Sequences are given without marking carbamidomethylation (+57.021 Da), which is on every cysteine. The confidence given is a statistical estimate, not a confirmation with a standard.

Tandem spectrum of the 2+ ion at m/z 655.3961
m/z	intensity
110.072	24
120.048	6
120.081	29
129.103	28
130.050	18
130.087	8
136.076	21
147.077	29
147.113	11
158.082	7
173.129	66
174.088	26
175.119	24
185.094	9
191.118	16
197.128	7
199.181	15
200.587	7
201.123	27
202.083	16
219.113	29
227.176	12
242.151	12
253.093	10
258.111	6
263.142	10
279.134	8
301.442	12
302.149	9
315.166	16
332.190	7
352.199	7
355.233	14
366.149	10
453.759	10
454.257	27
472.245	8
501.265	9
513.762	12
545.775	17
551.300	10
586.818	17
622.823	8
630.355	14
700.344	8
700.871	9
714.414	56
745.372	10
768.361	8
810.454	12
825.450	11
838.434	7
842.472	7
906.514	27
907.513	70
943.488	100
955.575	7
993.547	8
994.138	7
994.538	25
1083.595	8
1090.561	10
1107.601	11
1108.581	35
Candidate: LLQLQPSVVQGK (confident)
Molecular formula: C59H104N16O17
Backbone bonds with an ion: 6 of 11
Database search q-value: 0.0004
Organism: Danio rerio
Annotation:
mz,ion
147.113,y1
332.190,y3
714.414,y7
842.472,y8
227.176,b2
355.233,b3
129.103,y1-H2O
130.087,y1-NH3
315.166,y3-NH3
825.450,y8-NH3
199.181,a2

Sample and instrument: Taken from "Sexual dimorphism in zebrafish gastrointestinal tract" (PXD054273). Species sampled: Danio rerio. For digestion, trypsin was used. Fragment spectra were generated by HCD and measured on Q Exactive HF.